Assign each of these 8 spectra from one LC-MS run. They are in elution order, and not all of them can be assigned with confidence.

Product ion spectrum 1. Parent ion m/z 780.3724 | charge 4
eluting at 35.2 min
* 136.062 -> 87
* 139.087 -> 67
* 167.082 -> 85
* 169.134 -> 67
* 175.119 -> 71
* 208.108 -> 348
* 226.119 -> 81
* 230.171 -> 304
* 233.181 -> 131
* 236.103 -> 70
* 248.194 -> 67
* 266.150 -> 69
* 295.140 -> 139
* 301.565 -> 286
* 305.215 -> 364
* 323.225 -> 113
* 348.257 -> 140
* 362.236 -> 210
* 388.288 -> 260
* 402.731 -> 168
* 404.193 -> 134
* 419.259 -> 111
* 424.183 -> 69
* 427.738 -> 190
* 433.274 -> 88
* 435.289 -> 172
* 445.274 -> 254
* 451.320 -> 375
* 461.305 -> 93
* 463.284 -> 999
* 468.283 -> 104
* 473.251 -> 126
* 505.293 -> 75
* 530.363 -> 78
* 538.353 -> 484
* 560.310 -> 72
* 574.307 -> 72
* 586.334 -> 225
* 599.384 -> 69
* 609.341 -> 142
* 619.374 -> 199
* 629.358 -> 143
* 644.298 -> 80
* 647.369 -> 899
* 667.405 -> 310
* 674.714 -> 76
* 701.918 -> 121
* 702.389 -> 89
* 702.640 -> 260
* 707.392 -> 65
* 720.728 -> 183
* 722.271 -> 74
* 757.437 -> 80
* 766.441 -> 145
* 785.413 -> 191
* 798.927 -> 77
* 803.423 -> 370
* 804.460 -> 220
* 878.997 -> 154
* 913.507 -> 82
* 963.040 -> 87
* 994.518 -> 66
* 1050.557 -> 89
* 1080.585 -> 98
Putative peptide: [TMTpro]-GTPSSS[Phospho]PVS[Phospho]PQES[Phospho]PK[TMTpro]HESK[TMTpro]
Est. probability: 90%
Other contenders: [TMTpro]-GTPSS[Phospho]SPVS[Phospho]PQES[Phospho]PK[TMTpro]HESK[TMTpro] (prob. 10%)
The peaks do not settle the modification site.
Matched intensity: 48%; Precursor neutral mass: 3117.460 Da
Assignments, taking the likeliest candidate: int(PQ) (226.119) | whole tag (305.215) | b1+ (362.236) | y4++ (402.731) | a2+ (435.289) | y6+++ (445.274) | y1+ (451.320) | b2+ (463.284) | int(PK[TMTpro]) (530.363) | y2+ (538.353) | a4+ (619.374) | b4-H2O+ (629.358) | b4+ (647.369) | y7-H3PO4++ (701.918) | y8-H3PO4++ (766.441) | b6-H3PO4+ (803.423) | y4+ (804.460) | y10-H3PO4++ (878.997)

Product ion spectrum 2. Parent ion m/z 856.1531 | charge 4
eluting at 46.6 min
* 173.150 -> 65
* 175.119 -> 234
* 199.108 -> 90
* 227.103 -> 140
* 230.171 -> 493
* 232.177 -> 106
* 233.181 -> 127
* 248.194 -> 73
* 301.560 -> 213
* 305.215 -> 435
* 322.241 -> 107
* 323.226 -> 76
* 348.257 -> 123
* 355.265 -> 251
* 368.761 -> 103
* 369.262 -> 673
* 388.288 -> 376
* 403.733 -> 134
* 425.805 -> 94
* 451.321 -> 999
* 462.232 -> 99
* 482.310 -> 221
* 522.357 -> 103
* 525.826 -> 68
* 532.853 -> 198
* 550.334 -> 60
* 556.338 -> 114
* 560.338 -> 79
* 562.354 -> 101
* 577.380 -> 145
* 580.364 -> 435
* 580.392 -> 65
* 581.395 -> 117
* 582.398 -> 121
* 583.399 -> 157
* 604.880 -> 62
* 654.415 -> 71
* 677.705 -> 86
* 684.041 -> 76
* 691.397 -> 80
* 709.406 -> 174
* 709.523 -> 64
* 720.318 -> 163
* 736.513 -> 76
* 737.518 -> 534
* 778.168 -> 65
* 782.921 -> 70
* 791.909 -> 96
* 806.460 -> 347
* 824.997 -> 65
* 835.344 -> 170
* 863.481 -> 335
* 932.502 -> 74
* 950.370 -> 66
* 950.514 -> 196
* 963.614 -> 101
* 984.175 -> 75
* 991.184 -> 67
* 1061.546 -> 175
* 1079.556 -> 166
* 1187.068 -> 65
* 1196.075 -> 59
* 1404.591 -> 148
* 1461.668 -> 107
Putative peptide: [TMTpro]-K[TMTpro]PESS[Phospho]K[TMTpro]DS[Phospho]S[Phospho]EDESGPEEK[TMTpro]
Est. probability: 85%
Other contenders: [TMTpro]-K[TMTpro]PES[Phospho]SK[TMTpro]DS[Phospho]S[Phospho]EDESGPEEK[TMTpro] (prob. 5%)
The peaks do not settle the modification site.
Matched intensity: 52%; Precursor neutral mass: 3420.583 Da
Assignments, taking the likeliest candidate: int(PE-CO) (199.108) | int(PE) (227.103) | whole tag (305.215) | b1++ (369.262) | y4++ (403.733) | y1+ (451.321) | b3++ (482.310) | b4++ (525.826) | b5-H3PO4++ (560.338) | y2-H2O+ (562.354) | y2+ (580.364) | y3-H2O+ (691.397) | y3+ (709.406) | a1+ (709.523) | b1+ (737.518) | y4+ (806.460) | y5+ (863.481) | y6-H2O+ (932.502) | y6+ (950.514) | b3+ (963.614) | y7-H2O+ (1061.546) | y7+ (1079.556)

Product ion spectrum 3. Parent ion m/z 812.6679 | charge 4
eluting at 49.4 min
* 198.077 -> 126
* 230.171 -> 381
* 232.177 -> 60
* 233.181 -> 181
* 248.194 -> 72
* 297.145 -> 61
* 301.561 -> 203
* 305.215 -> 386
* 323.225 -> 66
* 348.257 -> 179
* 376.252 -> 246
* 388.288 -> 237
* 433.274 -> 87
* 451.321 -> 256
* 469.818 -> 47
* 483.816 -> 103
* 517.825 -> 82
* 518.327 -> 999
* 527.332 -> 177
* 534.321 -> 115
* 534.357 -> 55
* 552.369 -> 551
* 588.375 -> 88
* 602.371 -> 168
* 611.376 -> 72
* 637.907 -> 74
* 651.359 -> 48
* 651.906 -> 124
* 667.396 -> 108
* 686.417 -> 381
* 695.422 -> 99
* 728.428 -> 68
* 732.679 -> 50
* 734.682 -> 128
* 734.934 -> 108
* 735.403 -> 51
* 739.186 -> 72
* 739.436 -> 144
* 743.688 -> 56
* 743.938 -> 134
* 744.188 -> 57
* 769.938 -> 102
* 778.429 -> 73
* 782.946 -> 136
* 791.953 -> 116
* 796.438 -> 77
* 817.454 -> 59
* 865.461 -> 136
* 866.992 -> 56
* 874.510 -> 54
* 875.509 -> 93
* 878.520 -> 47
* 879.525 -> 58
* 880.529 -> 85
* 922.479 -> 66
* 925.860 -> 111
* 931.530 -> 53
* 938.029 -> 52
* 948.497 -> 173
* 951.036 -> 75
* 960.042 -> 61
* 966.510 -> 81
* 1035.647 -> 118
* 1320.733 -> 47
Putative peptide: [TMTpro]-AGTK[TMTpro]S[Phospho]PAVS[Phospho]PSK[TMTpro]TS[Phospho]EDTK[TMTpro]
Est. probability: 85%
Other contenders: [TMTpro]-AGTK[TMTpro]S[Phospho]PAVS[Phospho]PSK[TMTpro]T[Phospho]SEDTK[TMTpro] (prob. 5%); [TMTpro]-AGTK[TMTpro]S[Phospho]PAVSPS[Phospho]K[TMTpro]TS[Phospho]EDTK[TMTpro] (prob. 5%)
The peaks do not settle the modification site.
Matched intensity: 47%; Precursor neutral mass: 3246.642 Da
Assignments, taking the likeliest candidate: whole tag (305.215) | a1+ (348.257) | b1+ (376.252) | b2+ (433.274) | y1+ (451.321) | b4++ (483.816) | b5-H3PO4++ (518.327) | b3+ (534.321) | y2-H2O+ (534.357) | y2+ (552.369) | b7-H3PO4++ (602.371) | b7++ (651.359) | b8-H3PO4++ (651.906) | y3+ (667.396) | b9-H3PO4++ (735.403) | y4-H2O+ (778.429) | y9-H3PO4++ (791.953) | y4+ (796.438) | y5-H3PO4+ (865.461) | y6-H3PO4+ (966.510) | b5-H3PO4+ (1035.647)

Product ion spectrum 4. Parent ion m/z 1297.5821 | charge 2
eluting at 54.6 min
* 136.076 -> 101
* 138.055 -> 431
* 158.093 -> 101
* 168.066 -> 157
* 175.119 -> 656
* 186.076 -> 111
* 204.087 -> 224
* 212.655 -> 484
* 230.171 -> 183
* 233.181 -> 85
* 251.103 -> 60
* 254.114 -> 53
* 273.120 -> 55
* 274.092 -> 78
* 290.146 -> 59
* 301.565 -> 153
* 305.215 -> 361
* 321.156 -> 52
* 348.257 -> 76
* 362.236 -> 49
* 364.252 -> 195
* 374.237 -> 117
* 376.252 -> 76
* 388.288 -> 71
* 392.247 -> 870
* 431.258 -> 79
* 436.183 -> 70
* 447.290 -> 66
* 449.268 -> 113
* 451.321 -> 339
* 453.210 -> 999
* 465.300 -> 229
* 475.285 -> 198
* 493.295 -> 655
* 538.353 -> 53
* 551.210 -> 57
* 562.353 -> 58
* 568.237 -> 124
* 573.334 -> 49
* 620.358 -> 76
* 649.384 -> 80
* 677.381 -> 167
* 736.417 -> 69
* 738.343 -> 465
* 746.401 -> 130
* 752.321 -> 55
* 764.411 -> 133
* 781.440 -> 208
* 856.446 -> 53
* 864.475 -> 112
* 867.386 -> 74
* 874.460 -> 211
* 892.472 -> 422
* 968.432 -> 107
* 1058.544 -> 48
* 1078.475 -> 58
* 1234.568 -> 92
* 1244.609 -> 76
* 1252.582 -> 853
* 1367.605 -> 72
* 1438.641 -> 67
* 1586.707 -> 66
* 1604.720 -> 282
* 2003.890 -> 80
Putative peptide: [TMTpro]-STPSSQPS[Phospho]AN[Deamidated]GVQTEGLDYDR
Est. probability: 90%
Matched intensity: 70%; Precursor neutral mass: 2593.150 Da
Assignments: Imm-Y (136.076) | y1-NH3+ (158.093) | y1+ (175.119) | y2-NH3+ (273.120) | y2+ (290.146) | whole tag (305.215) | a1+ (364.252) | b1+ (392.247) | y3-NH3+ (436.183) | y3+ (453.210) | a2+ (465.300) | b2-H2O+ (475.285) | b2+ (493.295) | y4-NH3+ (551.210) | a3+ (562.353) | y4+ (568.237) | a4+ (649.384) | b4+ (677.381) | a5+ (736.417) | y6+ (738.343) | b5-H2O+ (746.401) | b5+ (764.411) | a6+ (864.475) | y7+ (867.386) | b6-H2O+ (874.460) | b6+ (892.472) | y8+ (968.432) | b8-H3PO4+ (1058.544) | y9-H2O+ (1078.475) | y11-H2O+ (1234.568) | b10-H3PO4+ (1244.609) | y11+ (1252.582) | y12+ (1367.605) | y13+ (1438.641) | y15-H3PO4+ (1604.720) | y19-H3PO4+ (2003.890)

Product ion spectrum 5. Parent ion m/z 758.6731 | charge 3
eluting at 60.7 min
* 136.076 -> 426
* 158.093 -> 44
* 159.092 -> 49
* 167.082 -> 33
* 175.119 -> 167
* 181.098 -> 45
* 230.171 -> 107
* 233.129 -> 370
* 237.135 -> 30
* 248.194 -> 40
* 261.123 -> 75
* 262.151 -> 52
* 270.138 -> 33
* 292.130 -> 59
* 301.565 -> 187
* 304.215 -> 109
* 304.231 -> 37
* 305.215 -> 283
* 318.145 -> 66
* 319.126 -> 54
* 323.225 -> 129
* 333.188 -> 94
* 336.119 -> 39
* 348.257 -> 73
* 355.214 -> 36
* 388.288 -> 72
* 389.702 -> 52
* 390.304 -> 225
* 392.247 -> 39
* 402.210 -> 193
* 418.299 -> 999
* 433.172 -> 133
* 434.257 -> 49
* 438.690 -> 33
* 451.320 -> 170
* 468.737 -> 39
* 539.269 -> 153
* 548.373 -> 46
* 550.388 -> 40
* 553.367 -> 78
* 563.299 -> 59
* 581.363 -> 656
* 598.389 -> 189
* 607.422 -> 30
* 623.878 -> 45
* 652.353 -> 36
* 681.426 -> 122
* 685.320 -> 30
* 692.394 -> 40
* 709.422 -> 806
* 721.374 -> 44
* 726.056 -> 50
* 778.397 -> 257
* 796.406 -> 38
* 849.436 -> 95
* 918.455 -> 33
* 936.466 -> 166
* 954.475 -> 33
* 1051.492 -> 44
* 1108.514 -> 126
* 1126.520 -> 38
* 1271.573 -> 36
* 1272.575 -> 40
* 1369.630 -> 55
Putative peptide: [TMTpro]-LYQPY[Phospho]GDSAGSLHS[Phospho]ASR via the M+1 peak
Est. probability: 90%
Matched intensity: 58%; Precursor neutral mass: 2272.997 Da (M+1 peak)
Assignments: Imm-Y (136.076) | y1-NH3+ (158.093) | y1+ (175.119) | y2+ (262.151) | y5-H3PO4++ (270.138) | int(YQ) (292.130) | whole tag (305.215) | y5++ (319.126) | y3+ (333.188) | a1+ (390.304) | y4-H3PO4+ (402.210) | b1+ (418.299) | y8-H2O++ (438.690) | y5-H3PO4+ (539.269) | a2+ (553.367) | b2+ (581.363) | y6-H3PO4+ (652.353) | a3+ (681.426) | b3-NH3+ (692.394) | b3+ (709.422) | y8-H3PO4+ (796.406) | y10-H3PO4+ (954.475) | y12-H3PO4+ (1126.520)

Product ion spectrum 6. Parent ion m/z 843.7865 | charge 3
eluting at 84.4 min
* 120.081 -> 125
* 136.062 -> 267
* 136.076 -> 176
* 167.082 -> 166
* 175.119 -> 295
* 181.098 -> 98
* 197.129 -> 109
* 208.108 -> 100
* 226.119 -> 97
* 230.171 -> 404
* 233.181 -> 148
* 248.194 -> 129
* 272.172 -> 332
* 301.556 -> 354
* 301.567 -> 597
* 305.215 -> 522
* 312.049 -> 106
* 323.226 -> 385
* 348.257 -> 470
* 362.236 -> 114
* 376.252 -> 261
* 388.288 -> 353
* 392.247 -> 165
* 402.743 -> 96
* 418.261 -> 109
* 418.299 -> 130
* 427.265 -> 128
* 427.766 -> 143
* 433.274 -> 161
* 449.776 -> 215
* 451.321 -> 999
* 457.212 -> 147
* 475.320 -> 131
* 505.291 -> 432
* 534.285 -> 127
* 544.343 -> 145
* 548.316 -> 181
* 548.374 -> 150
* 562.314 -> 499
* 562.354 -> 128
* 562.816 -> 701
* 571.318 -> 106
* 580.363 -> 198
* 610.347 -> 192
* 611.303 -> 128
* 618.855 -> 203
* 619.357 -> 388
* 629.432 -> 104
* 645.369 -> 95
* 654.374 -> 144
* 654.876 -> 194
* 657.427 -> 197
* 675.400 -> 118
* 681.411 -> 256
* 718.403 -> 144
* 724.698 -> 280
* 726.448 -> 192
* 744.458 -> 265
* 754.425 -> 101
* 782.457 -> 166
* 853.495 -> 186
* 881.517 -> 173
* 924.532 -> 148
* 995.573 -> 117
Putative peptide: [TMTpro]-GIS[Phospho]LSHQNLAQAAATTEK[TMTpro] via the M+1 peak
Est. probability: 50%
Other contenders: [TMTpro]-GISLS[Phospho]HQNLAQAAATTEK[TMTpro] via the M+1 peak (prob. 40%)
The peaks do not settle the modification site.
Precursor neutral mass: 2528.338 Da (M+1 peak)
Assignments, taking the likeliest candidate: whole tag (305.215) | b1+ (362.236) | y1+ (451.321) | b2+ (475.320) | b7-H3PO4++ (505.291) | b3-H3PO4+ (544.343) | y8++ (562.314) | y2-H2O+ (562.354) | y8++ 13C (562.816) | y2+ (580.363) | b8++ (611.303) | b9-H3PO4++ (618.855) | b9-H3PO4++ 13C (619.357) | y10-H2O++ (645.369) | y10++ (654.374) | y10++ 13C (654.876) | b4-H3PO4+ (657.427) | y3+ (681.411) | b11-H3PO4++ (718.403) | b5-H3PO4+ (744.458) | y4+ (782.457) | y5+ (853.495) | b6-H3PO4+ (881.517) | y6+ (924.532) | y7+ (995.573)

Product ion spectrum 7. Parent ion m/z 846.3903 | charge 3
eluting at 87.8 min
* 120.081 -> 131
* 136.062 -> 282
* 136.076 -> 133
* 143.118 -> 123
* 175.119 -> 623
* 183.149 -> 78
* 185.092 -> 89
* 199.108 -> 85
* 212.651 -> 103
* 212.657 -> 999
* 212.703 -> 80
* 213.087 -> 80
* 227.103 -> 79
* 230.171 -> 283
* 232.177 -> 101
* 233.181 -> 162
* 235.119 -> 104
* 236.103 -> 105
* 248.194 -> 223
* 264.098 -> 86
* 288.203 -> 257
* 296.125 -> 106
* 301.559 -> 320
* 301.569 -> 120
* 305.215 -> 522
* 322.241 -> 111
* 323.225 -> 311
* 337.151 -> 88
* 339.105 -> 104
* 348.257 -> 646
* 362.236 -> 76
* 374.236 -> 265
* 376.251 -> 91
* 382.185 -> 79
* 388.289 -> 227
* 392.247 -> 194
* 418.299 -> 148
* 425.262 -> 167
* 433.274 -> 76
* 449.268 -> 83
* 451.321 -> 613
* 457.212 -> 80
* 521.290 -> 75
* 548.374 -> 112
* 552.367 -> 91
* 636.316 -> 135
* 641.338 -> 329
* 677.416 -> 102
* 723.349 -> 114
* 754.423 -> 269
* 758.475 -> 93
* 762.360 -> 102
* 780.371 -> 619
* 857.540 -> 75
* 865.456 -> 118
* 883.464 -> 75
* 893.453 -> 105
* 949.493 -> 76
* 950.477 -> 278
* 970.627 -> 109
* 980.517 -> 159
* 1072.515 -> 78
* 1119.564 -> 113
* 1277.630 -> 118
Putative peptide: [TMTpro]-SEDSGIGLS[Phospho]ASS[Phospho]PELSEHLR via the M+2 peak
Est. probability: 45%
Other contenders: [TMTpro]-SEDSGIGLSAS[Phospho]S[Phospho]PELSEHLR via the M+2 peak (prob. 40%); [TMTpro]-SEDSGIGLS[Phospho]AS[Phospho]SPELSEHLR via the M+2 peak (prob. 10%)
The peaks do not settle the modification site.
Precursor neutral mass: 2536.149 Da (M+2 peak)
Assignments, taking the likeliest candidate: y1+ (175.119) | y2+ (288.203) | whole tag (305.215) | b1+ (392.247) | y3+ (425.262) | b2+ (521.290) | b3+ (636.316) | y5+ (641.338) | b4+ (723.349) | y6+ (754.423) | b5-H2O+ (762.360) | b5+ (780.371) | y7-H2O+ (865.456) | y7+ (883.464) | b6+ (893.453) | b7+ (950.477) | y8+ (980.517)

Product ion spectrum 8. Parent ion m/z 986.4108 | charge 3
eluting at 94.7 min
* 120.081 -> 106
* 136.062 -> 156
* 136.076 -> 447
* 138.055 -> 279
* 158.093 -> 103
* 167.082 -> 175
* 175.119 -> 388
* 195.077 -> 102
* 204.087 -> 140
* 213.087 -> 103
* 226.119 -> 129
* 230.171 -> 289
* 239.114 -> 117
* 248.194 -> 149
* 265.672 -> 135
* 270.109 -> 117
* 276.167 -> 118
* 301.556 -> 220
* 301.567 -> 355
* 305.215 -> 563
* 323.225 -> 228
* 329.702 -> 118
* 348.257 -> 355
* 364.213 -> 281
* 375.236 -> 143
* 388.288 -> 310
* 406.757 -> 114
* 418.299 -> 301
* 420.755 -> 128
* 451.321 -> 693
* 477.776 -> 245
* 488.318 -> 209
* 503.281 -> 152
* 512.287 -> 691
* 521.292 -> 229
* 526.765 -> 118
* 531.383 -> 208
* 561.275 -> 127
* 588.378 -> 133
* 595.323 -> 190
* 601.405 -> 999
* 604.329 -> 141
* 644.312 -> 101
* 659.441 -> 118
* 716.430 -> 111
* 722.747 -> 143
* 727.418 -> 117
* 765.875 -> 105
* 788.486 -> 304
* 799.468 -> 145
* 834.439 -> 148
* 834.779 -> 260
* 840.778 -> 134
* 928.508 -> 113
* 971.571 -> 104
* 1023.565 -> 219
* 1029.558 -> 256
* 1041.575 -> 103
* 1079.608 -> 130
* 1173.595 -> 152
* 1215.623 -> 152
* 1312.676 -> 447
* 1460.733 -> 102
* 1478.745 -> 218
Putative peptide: [TMTpro]-S[Phospho]RQS[Phospho]LNS[Phospho]PSPGET[Phospho]EM[Oxidation]DLLVTR
Est. probability: 40%
Other contenders: [TMTpro]-S[Phospho]RQS[Phospho]LNS[Phospho]PS[Phospho]PGETEM[Oxidation]DLLVTR (prob. 30%); [TMTpro]-S[Phospho]RQS[Phospho]LNSPS[Phospho]PGET[Phospho]EM[Oxidation]DLLVTR (prob. 15%); [TMTpro]-S[Phospho]RQSLNS[Phospho]PS[Phospho]PGET[Phospho]EM[Oxidation]DLLVTR (prob. 5%)
The peaks do not settle the modification site.
Precursor neutral mass: 2956.211 Da
Assignments, taking the likeliest candidate: y1-NH3+ (158.093) | y1+ (175.119) | b2-H3PO4++ (265.672) | y2+ (276.167) | whole tag (305.215) | b3-H3PO4++ (329.702) | y3+ (375.236) | y4+ (488.318) | b6-H3PO4++ (526.765) | y5+ (601.405) | y6+ (716.430) | y7-CH4SO+ (799.468) | y8-CH4SO+ (928.508)

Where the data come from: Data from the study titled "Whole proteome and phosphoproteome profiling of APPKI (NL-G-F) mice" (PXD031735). Taxon: Mus musculus. Brain proteome and phosphoproteome of APP knock-in (NL-G-F) mice were profiled with TMT labelling and compared with wild type controls to understand molecular changes in amyloid pathology. Digestion protease: trypsin. Acquired on Q Exactive HF with HCD.